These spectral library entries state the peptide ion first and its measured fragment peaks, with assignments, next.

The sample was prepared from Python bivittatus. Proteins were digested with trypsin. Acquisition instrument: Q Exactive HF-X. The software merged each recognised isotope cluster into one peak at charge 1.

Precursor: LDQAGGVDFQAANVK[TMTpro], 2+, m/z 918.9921
120.0810[4] immonium F
172.1080[4] int. QA-CO
186.0872[3] int. AN
200.1030[9] int. QA
201.1234[3] a2
229.1183[9] b2
230.1702[11]
233.1802[4]
235.1078[3]
244.0927[12] int. DQ
257.1607[5]
272.1240[5] int. GVD
276.1342[5] int. FQ
285.1556[6] int. ANV
297.1192[10]
305.2144[14] tag ion
315.1298[9] int. DQA
323.2248[4]
329.1453[9] int. GGVD
343.1248[4]
357.1767[26] b3
368.1927[14]
388.2878[9]
391.1618[6] int. DFQ
394.1355[4]
396.1878[12]
400.1825[7]
410.2030[4] b4-H2O
411.2238[5]
412.1463[4]
428.2131[9] b4
429.1729[4]
450.3172[3]
451.3200[100] y1
462.1983[5] int. DFQA
467.2249[3] b5-H2O
510.2303[4]
511.2143[8]
513.2630[3]
524.2476[4] b6-H2O
528.2413[8]
532.3416[4]
542.2568[5] b6
550.3886[35] y2
603.3784[4]
613.3303[4] a7
623.3146[3] b7-H2O
641.3251[6] b7
647.4047[3] y3-NH3
664.4315[48] y3
675.3091[4]
735.4687[51] y4
746.3469[5]
756.3538[4] b8
789.4795[3] y5-NH3
806.5061[57] y5
934.5638[20] y6
1081.6328[18] y7
1179.6339[7] y8-NH3
1196.6599[28] y8
1295.7323[4] y9
1352.7524[5] y10
1409.7716[10] y11
1589.8473[4]
Confidence: confident, 99%

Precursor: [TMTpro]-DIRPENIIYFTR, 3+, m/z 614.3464
110.0716[6]
112.0872[3] immonium R-NH3
115.0869[2]
116.0709[2]
120.0810[8] immonium F
136.0756[7] immonium Y
158.0923[4] y1-NH3
175.1189[17] y1
199.1077[1] int. PE-CO
227.1026[2] int. PE
230.1701[2]
253.1657[8]
259.1400[4] y2-NH3
270.1923[3] int. IR
305.2141[2] tag ion
323.2248[3]
341.1453[2] int. PEN
348.2563[1]
406.2082[3] y3-NH3
420.2412[29] b1
423.2347[2] y3
451.3197[3]
533.3266[3] b2
569.2717[1] y4-NH3
586.2982[5] y4
672.4002[4] b3-NH3
689.4255[3] b3
699.3826[6] y5
723.4149[2]
812.4674[3] y6
836.4988[3]
909.4824[1] y7-NH3
926.5093[7] y7
999.5615[2]
1012.5386[2] b6-NH3
1029.5636[3] b6
1055.5513[2] y8
1098.6079[2]
1114.6541[3] a7
1119.6063[2]
1142.6477[5] b7
1152.6045[27] y9
1190.6440[3]
1219.6864[1]
1227.7565[11]
1255.7321[8] b8
1264.6842[2]
1291.6777[4] y10-NH3
1308.7056[2] y10
1346.7333[2]
1377.7621[2]
1390.8005[2] a9
1403.7708[3] y11-H2O
1418.7954[8] b9
1421.7889[100] y11
1431.7762[1]
1565.8654[2] b10
1662.8635[3]
1667.8774[7]
1679.8854[21]
1684.9012[41]
1708.8820[3]
1712.8939[4]
1841.0225[41] p
Confidence: confident, 99%

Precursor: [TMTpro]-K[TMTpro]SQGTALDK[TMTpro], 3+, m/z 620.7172
179.1699[2]
209.2681[3]
209.2769[4]
230.1702[15]
232.1771[4]
233.1803[9]
305.2144[9] tag ion
323.2251[2]
355.2648[2]
369.2611[4] b1++
388.2886[3]
412.7779[2] b2++
451.3199[23] y1
462.8098[4]
505.3170[3] b4++
566.3467[12] y2
577.3825[4]
582.3978[3]
679.4311[9] y3
737.5173[2] b1
750.4674[7] y4
780.3637[2]
908.5362[7] y6
952.6072[6] b3
1020.5742[3]
1036.5957[2] y7
1082.6816[3] a5
1110.6763[9] b5
1123.6274[11] y8
1133.6571[2]
1136.6707[2]
1153.7168[3] a6
1181.7134[14] b6
1249.6866[9]
1253.7032[16]
1294.7972[6] b7
1394.7887[2]
1399.8062[2]
1409.8230[18] b8
1427.8326[2]
1466.8245[4]
1473.8445[8]
1521.8373[9]
1527.8655[2]
1531.8770[6]
1537.8661[8]
1539.8619[33]
1543.8840[4]
1544.8817[12]
1547.8932[7]
1549.9010[25]
1552.8949[2]
1555.9281[5]
1568.8636[2]
1612.9510[2]
1627.9608[4]
1630.9730[6]
1681.9863[6]
1684.9891[11]
1698.9978[69]
1704.0135[100]
1730.0042[2]
1842.1180[5]
1860.1355[69] p
Confidence: confident, 99%

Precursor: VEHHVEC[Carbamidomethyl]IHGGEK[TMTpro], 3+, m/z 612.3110
110.0717[100] immonium H
138.0662[2]
156.0768[4]
164.1183[2]
175.1194[3]
195.0880[4] int. HG
201.1235[4] a2
202.1088[2]
209.1397[7] int. HV-CO
209.2751[11]
229.1187[2] b2
230.1704[5]
237.1345[7] int. HV
247.1305[4] int. HH-CO
249.0981[3] int. EH-H2O
258.0984[7]
267.1085[8] int. EH
275.1250[10] int. HH
295.1042[4]
305.2144[3] tag ion
321.2099[3]
330.1566[2]
348.1663[9] b3-H2O
356.1827[2]
357.0678[2]
366.1770[22] b3
386.1566[2] int. EHH-H2O
388.2876[2]
389.1496[3] int. VEC[Carbamidomethyl]
404.1685[2] int. EHH
446.1928[3] b7++
451.3200[8] y1
465.2423[2]
475.2413[8] a4
503.2360[10] b4
540.2241[2] int. EC[Carbamidomethyl]IH
552.7946[2] y7++
574.3097[2] a5
580.3618[3] y2
602.3044[7] b5
637.3832[13] y3
639.2932[6]
656.3155[3]
663.2660[3]
673.3370[6]
694.4050[49] y4
724.8438[2]
731.3469[5] b6
748.3559[5]
776.3492[8]
800.3698[2]
803.9075[3] y11++
831.4646[36] y5
891.3782[10] b7
913.4551[3]
976.4645[2] a8
1004.4608[5] b8
1075.4929[3]
1174.5607[5]
1233.6202[10] y8
1311.6234[7]
1332.6886[14] y9
1469.7478[24] y10
1606.8112[13] y11
Confidence: confident, 99%

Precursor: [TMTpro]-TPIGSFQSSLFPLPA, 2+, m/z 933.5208
110.0717[3]
120.0811[21] immonium F
136.0760[4]
155.0815[2]
175.1192[2]
183.1494[11] int. PI-CO
187.1078[100] y2
198.0876[2]
211.1442[8] int. PI
217.1335[4] int. FP-CO
230.1700[4]
245.1285[6] int. FP
267.1088[2]
276.1343[7] int. FQ
285.1194[2]
300.1919[2] y3
305.2144[5] tag ion
323.2250[3]
340.1866[2]
358.2126[5] int. LFP
362.2359[3]
371.7246[4]
380.7300[2]
388.2887[4]
397.2442[5] y4
406.2622[23] b1
411.2238[2]
418.2986[3]
420.1878[3] int. GSFQ
451.3200[9]
518.2936[2]
544.3138[2] y5
552.8044[6]
565.3639[2]
580.3609[2]
587.3157[2]
588.4052[3] a3
616.3990[18] b3
630.3246[2] int. PIGSFQ
673.4194[6] b4
676.3837[2]
742.4425[7] b5-H2O
760.4523[21] b5
786.3781[2]
789.4698[4]
889.5098[12] b6-H2O
907.5202[18] b6
949.4977[6]
1017.5712[4] b7-H2O
1035.5778[8] b7
1064.5444[2]
1116.5771[4]
1122.6121[11] b8
1153.6902[3]
1173.6212[2]
1191.6306[12] b9-H2O
1193.6193[5] y11
1209.6425[10] b9
1246.6239[4]
1294.7329[3] a10
1304.7169[8] b10-H2O
1322.7273[10] b10
1441.7954[3] a11
1469.7969[10] b11
Confidence: confident, 99%